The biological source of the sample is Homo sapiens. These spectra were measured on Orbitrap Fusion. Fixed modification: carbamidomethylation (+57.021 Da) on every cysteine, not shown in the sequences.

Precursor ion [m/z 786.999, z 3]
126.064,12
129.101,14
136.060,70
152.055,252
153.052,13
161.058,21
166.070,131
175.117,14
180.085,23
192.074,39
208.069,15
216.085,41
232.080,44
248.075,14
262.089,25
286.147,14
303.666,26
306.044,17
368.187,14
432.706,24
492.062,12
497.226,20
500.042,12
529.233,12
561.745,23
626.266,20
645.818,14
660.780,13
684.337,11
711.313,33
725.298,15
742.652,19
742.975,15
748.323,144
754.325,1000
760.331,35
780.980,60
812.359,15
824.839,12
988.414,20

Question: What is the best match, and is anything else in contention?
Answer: ERQAQAQES[Phospho]EEEEESRSTR
Estimated probability: 99%

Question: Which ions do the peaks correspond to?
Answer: y1 at 175.117 | y5^2 at 303.666 | y6^2 at 368.187 | y7^2 at 432.706 | y8^2 at 497.226 | y9^2 at 561.745 | y10^2 at 626.266 | b2 at 286.147 | b6 at 684.337 | y11-H3PO4^2 at 660.780 | y12-H3PO4^2 at 725.298 | y14-H3PO4^2 at 824.839 | y17-H3PO4^2 at 988.414 | parent-H3PO4^3 at 754.325 | parent-H2O^3 at 780.980

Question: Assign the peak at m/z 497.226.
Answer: It is y8^2 at m/z 497.226: the last 8 residues (EEESRSTR), charge 2+.

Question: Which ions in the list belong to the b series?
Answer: b2 and b6.

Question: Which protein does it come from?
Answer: DnaJ homolog subfamily C member 17 (DNAJC17, Q9NVM6), residues 104 to 122.